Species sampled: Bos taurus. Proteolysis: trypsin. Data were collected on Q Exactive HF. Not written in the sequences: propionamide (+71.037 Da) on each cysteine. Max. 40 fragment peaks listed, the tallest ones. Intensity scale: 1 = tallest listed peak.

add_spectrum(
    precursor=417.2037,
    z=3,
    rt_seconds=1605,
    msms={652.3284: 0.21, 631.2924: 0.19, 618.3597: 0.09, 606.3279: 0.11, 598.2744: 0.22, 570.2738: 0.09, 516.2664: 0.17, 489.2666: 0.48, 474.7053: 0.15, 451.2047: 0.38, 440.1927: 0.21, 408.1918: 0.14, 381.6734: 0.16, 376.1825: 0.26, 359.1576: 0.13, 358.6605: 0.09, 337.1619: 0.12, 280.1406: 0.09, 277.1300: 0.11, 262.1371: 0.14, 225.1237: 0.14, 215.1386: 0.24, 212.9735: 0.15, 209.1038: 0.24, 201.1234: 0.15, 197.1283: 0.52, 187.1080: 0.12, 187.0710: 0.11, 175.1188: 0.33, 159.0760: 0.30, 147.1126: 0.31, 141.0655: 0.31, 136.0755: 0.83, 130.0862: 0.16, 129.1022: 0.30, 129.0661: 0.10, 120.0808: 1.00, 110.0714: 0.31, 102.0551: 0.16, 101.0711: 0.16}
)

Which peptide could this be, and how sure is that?
HAAGNFYINDK
P(correct): 0.99

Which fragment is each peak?
internal AG-28 101.0711
immonium H 110.0714
immonium F 120.0808
internal AG 129.0661
y1-18 129.1022
y1-17 130.0862
immonium Y 136.0755
y1 147.1126
b2 209.1038
y2 262.1371
b3 280.1406
b4 337.1619
y3-17 359.1576
y3 376.1825
b5 451.2047
y4 489.2666
a6 570.2738
b6 598.2744
y5 652.3284

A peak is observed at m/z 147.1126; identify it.
For m/z 147.1126, the assignment is y1: the last residue (K), charge 1+.

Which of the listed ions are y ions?
y1, y2, y3, y4 and y5.